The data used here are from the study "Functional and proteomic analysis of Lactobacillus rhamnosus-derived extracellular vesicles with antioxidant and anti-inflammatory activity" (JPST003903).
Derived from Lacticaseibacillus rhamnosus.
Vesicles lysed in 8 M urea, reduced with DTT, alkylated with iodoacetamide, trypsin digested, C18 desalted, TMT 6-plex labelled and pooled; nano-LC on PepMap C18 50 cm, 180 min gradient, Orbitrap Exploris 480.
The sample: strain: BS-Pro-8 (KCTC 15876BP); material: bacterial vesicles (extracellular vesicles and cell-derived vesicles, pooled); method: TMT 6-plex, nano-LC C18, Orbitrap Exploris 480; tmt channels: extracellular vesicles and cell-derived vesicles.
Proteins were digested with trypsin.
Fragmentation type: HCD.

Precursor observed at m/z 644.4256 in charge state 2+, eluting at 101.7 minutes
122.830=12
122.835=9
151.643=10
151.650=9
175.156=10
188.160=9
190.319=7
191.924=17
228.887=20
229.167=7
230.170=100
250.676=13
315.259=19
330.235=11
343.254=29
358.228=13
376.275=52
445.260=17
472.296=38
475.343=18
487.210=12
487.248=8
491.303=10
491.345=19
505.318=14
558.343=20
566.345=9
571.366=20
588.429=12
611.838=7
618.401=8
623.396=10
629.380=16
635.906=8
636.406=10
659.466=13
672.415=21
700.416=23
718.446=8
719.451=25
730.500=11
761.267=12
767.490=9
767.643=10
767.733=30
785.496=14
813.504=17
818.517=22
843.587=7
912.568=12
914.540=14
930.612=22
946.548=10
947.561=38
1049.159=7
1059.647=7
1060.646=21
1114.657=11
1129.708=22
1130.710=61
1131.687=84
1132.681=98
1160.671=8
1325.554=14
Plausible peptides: {"(+229.16)-QSLAALVK(+229.16)": "99%"}
Calculated monoisotopic mass: 1286.8328 Da
Share of listed intensity explained: 31%
Identified fragments:
376.275,y1
475.343,y2
588.429,y3
659.466,y4
330.235,y4^2
730.500,y5
843.587,y6
930.612,y7
358.228,b1
445.260,b2
558.343,b3
629.380,b4
700.416,b5
813.504,b6
912.568,b7
635.906,prec-17^2
230.170,cleaved tag
636.406,prec-17^2 isotope
Apparently also in the isolation window: (+229.16)-IEVTLEK(+229.16), 2+, precursor 645.41. Ions: b2 472.296, y2 505.318, b3 571.366, y3 618.401, b4 672.415, y4 719.451, b5 785.496, y5 818.517, b6 914.540, y6 947.561